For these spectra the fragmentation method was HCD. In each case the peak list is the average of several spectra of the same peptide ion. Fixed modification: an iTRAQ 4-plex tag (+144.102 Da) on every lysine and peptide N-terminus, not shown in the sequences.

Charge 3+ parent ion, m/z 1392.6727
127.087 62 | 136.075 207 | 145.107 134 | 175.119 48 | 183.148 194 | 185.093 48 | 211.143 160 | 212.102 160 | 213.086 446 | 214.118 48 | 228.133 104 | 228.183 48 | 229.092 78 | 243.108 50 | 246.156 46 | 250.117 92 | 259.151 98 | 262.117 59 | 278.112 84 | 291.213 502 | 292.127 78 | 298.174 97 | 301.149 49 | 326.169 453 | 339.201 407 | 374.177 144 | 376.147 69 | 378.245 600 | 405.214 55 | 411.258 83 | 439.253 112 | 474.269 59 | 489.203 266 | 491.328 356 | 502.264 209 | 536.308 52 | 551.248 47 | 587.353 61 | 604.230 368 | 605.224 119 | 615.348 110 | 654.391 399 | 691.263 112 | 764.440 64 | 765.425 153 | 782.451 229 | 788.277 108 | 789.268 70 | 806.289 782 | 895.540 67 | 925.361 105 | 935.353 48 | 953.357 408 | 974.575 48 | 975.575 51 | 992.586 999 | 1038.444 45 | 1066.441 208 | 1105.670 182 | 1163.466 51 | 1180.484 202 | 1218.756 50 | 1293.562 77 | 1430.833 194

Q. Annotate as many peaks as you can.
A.
  291.213 y1
  378.245 y2
  491.328 y3
  654.391 y4
  782.451 y5
  895.540 y6
  992.586 y7
  1105.670 y8
  1218.756 y9
  1430.833 y11
  259.151 b1
  374.177 b2
  489.203 b3
  604.230 b4
  691.263 b5
  806.289 b6
  953.357 b7
  1066.441 b8
  1180.484 b9
  1293.562 b10
  764.440 y5-H2O
  765.425 y5-NH3
  974.575 y7-H2O
  788.277 b6-H2O
  789.268 b6-NH3
  935.353 b7-H2O
  1163.466 b9-NH3
  925.361 a7
  1038.444 a8
  183.148 int(LP-CO)
  185.093 int(PD-CO)
  211.143 int(LP)
  213.086 int(PD)
  214.118 int(VN)
  228.133 int(LN)
  229.092 int(NN)
  243.108 int(NQ)
  250.117 int(NY-CO)
  262.117 int(NF)
  278.112 int(NY)
  292.127 int(QY)
  301.149 int(SVN)
  326.169 int(PDI)
  339.201 int(PIQ)
  376.147 int(YPD)
  405.214 int(IQY)
  439.253 int(PDIL)
  502.264 int(PIQY)
  536.308 int(PDILP)
  615.348 int(PIQYL)
  136.075 imm. Y
  145.107 tag ion
  605.224 b4 iso1
  975.575 y7-H2O iso1

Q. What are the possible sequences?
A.
#1 NDDDSDFLNLNNQNGNNFSSVNYPDILPIQYLSK, probability 99%